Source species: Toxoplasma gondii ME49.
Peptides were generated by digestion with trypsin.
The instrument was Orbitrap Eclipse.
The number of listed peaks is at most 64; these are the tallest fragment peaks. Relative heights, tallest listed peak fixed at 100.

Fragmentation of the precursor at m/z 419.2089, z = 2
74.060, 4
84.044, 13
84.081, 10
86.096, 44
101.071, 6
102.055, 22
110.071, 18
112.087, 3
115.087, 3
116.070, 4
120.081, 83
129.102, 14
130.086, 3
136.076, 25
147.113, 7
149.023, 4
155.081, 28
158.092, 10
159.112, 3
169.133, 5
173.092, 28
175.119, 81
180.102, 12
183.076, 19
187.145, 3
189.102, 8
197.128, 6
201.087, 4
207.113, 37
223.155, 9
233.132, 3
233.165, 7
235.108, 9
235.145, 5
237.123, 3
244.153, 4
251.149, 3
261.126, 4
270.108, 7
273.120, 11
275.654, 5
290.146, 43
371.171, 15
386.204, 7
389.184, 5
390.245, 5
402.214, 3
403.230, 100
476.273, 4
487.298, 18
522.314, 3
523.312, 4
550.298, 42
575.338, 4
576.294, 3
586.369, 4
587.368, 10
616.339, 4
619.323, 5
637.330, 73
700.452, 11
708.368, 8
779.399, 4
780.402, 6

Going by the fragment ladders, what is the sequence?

A precursor at m/z 419.2089 with charge 2+ means a neutral mass of 836.403 Da.

y series (read from the C-terminus; start 19.018, water plus a proton):
y1 175.119: +156.101 = R
y2 290.146: +115.027 = D
y3 403.230: +113.084 = L/I
y4 550.298: +147.068 = F
y5 637.330: +87.032 = S
y6 708.368: +71.038 = A
Going from the last y ion to the whole peptide (MH+): 129.04 = E

Peptide matched to the spectrum: EASFLDR, computed mass 836.403 Da. The steps do not tell L from I, so the letters chosen there are not shown by the ladders.

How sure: high, 99%
Peaks accounted for: 84.044 (immonium E-18) | 86.096 (immonium L/I) | 102.055 (a1) | 112.087 (immonium R-17) | 120.081 (immonium F) | 158.092 (y1-17) | 173.092 (a2) | 175.119 (y1) | 183.076 (b2-18) | 201.087 (b2) | 207.113 (internal SF-28) | 235.108 (internal SF) | 270.108 (b3-18) | 273.120 (y2-17) | 275.654 (y4^2+) | 290.146 (y2) | 386.204 (y3-17) | 403.230 (y3) | 550.298 (y4) | 619.323 (y5-18) | 637.330 (y5) | 708.368 (y6)